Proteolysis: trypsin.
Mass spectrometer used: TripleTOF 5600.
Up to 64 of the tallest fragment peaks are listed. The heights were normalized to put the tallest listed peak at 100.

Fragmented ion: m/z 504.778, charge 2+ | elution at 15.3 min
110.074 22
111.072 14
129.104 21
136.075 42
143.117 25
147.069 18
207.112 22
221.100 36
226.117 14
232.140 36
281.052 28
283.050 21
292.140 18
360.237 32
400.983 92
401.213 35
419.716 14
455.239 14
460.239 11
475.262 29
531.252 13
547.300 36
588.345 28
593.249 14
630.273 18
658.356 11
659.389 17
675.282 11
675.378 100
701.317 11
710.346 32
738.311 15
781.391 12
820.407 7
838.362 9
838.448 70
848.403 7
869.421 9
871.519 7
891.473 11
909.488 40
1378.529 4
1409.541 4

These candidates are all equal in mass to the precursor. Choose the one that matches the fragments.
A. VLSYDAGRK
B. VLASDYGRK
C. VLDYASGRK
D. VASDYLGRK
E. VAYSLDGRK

Result: E, VAYSLDGRK. Series b and y, matched ions: 3 for A, 3 for B, 3 for C, 4 for D and 7 for E.

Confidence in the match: secure
Explained peaks:
ion	m/z
y1-H2O	129.104
imm. Y	136.075
a2	143.117
y3	360.237
y8^2+	455.239
y4	475.262
y5	588.345
y6-NH3	658.356
y6	675.378
y7	838.448
y8-H2O	891.473
y8	909.488